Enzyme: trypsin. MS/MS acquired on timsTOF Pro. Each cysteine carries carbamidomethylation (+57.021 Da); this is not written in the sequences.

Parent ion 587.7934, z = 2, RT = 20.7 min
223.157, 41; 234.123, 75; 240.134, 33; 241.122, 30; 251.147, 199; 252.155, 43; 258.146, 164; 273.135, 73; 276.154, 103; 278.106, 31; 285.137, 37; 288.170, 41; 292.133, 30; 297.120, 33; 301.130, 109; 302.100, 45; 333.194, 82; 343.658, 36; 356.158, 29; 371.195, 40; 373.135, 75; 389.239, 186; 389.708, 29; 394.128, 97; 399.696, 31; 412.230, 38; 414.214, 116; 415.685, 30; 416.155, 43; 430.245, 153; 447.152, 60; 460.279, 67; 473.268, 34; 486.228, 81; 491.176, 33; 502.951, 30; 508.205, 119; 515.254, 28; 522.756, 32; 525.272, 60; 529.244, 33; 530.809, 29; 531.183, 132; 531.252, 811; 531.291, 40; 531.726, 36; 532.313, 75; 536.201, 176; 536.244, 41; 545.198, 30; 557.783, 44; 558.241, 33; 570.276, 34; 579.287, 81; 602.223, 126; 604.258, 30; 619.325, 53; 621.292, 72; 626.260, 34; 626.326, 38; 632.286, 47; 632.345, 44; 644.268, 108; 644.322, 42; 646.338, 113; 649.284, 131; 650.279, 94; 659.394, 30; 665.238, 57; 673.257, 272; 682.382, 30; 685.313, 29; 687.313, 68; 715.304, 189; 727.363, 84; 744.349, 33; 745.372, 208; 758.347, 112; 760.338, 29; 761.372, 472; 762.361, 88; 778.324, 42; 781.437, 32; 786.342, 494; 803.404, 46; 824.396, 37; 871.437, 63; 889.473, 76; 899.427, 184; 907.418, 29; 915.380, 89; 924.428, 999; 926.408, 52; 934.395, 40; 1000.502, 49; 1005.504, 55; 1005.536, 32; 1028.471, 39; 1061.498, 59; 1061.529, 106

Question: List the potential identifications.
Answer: IHYDDAAIEK
Confidence: 99%

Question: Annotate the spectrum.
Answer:
ion	m/z
a2	223.16
b2	251.15
y2-H2O	258.15
internal HY-CO	273.14
y2	276.15
internal HY	301.13
internal DDA	302.10
internal DAAI	371.20
internal DDAA	373.14
y3	389.24
b3	414.21
internal HYD	416.16
y4	460.28
b4	529.24
internal HYDD	531.18
y9++	531.25
precursor-NH3++	579.29
b5-H2O	626.26
b5	644.27
y6	646.34
a6	687.31
b6	715.30
y7-NH3	744.35
a7	758.35
y7	761.37
b7	786.34
a8	871.44
b8	899.43
y8-NH3	907.42
y8	924.43
b9	1028.47
y9	1061.50

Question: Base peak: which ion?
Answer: The identity of the m/z 924.428 peak is y8: the last 8 residues (YDDAAIEK), charge 1+.